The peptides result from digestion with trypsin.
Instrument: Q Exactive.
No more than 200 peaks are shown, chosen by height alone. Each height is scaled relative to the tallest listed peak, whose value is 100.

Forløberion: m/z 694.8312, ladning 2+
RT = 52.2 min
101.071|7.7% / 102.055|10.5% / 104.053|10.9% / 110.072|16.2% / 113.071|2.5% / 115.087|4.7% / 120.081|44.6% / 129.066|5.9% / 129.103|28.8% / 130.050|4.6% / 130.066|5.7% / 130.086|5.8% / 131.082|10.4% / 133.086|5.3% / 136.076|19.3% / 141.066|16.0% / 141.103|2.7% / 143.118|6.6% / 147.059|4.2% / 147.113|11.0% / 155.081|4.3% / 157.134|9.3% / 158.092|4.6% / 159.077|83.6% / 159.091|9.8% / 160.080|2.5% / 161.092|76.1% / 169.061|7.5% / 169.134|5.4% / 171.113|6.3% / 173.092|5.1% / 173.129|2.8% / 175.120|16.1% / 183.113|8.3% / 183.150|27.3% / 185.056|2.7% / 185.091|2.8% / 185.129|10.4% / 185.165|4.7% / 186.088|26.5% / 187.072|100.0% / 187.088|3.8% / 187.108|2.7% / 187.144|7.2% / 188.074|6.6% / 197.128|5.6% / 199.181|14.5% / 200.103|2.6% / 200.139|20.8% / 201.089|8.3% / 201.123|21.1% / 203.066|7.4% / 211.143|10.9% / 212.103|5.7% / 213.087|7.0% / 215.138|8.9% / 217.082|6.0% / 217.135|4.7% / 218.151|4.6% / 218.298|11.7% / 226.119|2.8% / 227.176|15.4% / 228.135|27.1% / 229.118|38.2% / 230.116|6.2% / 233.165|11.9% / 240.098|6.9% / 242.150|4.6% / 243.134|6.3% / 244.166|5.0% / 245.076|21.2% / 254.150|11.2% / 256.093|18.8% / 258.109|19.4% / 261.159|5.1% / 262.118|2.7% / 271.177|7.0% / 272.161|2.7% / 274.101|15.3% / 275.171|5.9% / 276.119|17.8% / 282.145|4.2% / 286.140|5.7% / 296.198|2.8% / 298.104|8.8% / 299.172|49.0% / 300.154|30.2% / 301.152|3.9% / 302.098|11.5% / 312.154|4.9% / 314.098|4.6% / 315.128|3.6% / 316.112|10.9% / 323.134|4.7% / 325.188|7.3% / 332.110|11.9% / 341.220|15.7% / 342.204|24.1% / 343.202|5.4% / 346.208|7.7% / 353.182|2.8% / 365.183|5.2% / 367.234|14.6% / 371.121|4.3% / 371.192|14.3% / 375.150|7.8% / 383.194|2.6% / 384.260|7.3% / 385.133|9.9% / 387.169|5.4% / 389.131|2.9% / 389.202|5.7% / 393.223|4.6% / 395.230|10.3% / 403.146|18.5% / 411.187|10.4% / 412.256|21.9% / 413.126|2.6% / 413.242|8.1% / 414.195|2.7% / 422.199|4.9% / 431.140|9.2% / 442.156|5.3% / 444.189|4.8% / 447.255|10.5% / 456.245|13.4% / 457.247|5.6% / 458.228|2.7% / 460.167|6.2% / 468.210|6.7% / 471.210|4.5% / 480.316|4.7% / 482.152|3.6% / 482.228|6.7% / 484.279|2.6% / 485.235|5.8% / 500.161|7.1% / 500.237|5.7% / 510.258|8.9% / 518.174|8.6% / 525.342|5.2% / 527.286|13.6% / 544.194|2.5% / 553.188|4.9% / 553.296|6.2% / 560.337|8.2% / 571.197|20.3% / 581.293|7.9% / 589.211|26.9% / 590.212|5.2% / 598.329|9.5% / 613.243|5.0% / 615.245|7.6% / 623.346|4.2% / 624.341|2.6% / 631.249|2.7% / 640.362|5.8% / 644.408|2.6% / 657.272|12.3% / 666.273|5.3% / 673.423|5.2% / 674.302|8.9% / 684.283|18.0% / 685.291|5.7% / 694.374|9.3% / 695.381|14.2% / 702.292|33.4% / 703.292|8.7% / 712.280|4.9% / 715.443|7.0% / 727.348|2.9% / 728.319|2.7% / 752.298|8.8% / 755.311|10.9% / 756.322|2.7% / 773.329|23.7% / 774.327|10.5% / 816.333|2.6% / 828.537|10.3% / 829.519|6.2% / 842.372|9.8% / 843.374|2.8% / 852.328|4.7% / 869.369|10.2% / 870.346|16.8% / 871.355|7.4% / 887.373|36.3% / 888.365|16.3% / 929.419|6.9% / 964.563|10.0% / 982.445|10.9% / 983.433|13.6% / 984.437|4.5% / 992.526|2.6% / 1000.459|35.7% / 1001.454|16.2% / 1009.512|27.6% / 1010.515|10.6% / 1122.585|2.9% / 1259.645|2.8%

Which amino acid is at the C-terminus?
Alanine, symbol A.

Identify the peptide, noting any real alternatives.
ASDEGELANLLDAA (99%)

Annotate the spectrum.
b2: 159.077
y2: 161.092
int(LAN): 299.172
b9: 887.373
b10: 1000.459
b7: 702.292
int(GEL): 300.154
b6: 589.211
int(LLD): 342.204
b8: 773.329
int(LANL): 412.256
b6-H2O: 571.197
y3-H2O: 258.109
b3-H2O: 256.093
b4: 403.146
b7-H2O: 684.283
y3: 276.119
b9-NH3: 870.346
b10 isotope: 1001.454
b2-H2O: 141.066
int(NLL): 341.220
b3: 274.101
y4-H2O: 371.192
b10-NH3: 983.433
int(NLLD): 456.245
int(SDE): 332.110
int(DEG): 302.098
b10-H2O: 982.445
int(EGE): 316.112
imm E: 102.055
b8 isotope: 774.327
a2: 131.082
b9-H2O: 869.369
b4-H2O: 385.133
int(DEGE): 431.140
a7: 674.302
int(EGE-H2O): 298.104
b7 isotope: 703.292
int(LLDA): 413.242
a4: 375.150
b9-NH3 isotope: 871.355
b5: 460.167
b7-H2O isotope: 685.291
y4: 389.202
int(NLLD) isotope: 457.247
b5-H2O: 442.156
b6 isotope: 590.212
int(SDE-H2O): 314.098
b10-NH3 isotope: 984.437
int(GEL-H2O): 282.145
int(SDEG): 389.131
y5-H2O: 484.279
b2 isotope: 160.080